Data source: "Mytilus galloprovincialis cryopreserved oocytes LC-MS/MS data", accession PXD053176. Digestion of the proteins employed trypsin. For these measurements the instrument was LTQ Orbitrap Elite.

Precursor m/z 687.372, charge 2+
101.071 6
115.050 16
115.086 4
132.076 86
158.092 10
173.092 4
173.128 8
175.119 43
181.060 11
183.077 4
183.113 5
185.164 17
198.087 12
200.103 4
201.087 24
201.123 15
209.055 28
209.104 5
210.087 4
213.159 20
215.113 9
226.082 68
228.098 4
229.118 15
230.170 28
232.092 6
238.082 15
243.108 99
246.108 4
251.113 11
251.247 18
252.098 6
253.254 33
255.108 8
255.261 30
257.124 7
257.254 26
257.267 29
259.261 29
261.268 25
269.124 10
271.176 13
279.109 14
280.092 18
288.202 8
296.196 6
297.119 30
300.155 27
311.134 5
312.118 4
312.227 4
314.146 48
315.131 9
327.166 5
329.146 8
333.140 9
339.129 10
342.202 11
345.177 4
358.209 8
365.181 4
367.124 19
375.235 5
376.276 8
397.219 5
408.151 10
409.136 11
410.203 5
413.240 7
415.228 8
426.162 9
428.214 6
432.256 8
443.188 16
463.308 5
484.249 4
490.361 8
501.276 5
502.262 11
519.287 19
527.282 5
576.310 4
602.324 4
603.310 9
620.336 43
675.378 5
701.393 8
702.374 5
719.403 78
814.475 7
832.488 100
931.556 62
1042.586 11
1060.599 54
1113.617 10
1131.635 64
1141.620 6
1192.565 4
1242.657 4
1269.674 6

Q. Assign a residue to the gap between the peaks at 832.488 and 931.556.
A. Between the peaks lies a gap of 99.068, matching valine (V), for which the residue mass is 99.068.

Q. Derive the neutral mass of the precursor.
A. Subtract 1.00728 from the m/z and multiply the result by 2: 1372.729 Da.

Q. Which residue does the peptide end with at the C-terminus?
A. Arginine, symbol R.

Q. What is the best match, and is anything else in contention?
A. NQAEVIVTSGSLR
Assignment confidence: high

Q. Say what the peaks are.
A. y8 (832.488); b2 (243.108); y7 (719.403); b2-NH3 (226.082); y11 (1131.635); y9 (931.556); y10 (1060.599); b3 (314.146); y6 (620.336); y1 (175.119); b3-NH3 (297.119); AEV internal (300.155); AE internal (201.087); VI internal (213.159); y5 (519.287); VI-CO internal (185.164); b4 (443.188); EV internal (229.118); VT internal (201.123); y2-NH3 (271.176); EVI internal (342.202); y10-H2O (1042.586); y5-NH3 (502.262); y1-NH3 (158.092); y11-H2O (1113.617); b4-NH3 (426.162); y6-NH3 (603.310); a2 (215.113); TSGS internal (333.140); y3-NH3 (358.209); y4 (432.256); y7-H2O (701.393); y4-NH3 (415.228); QAE internal (329.146); y2 (288.202); VT-CO internal (173.128); AEVI internal (413.240); y8-H2O (814.475); SGS internal (232.092); QAEV internal (428.214); Q immonium (101.071); VT-H2O internal (183.113); y3 (375.235); QAE-H2O internal (311.134); y5-H2O (501.276); y7-NH3 (702.374); VTSG internal (345.177); VIV internal (312.227); AE-H2O internal (183.077); AE-CO internal (173.092); y12-NH3 (1242.657); TSG internal (246.108); QA internal (200.103); TSG-H2O internal (228.098); y6-H2O (602.324)

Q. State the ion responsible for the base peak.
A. The ion y8 accounts for m/z 832.488: the last 8 residues (IVTSGSLR), charge 1+.

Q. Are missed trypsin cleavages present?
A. No.

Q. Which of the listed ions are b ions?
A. b2, b3 and b4.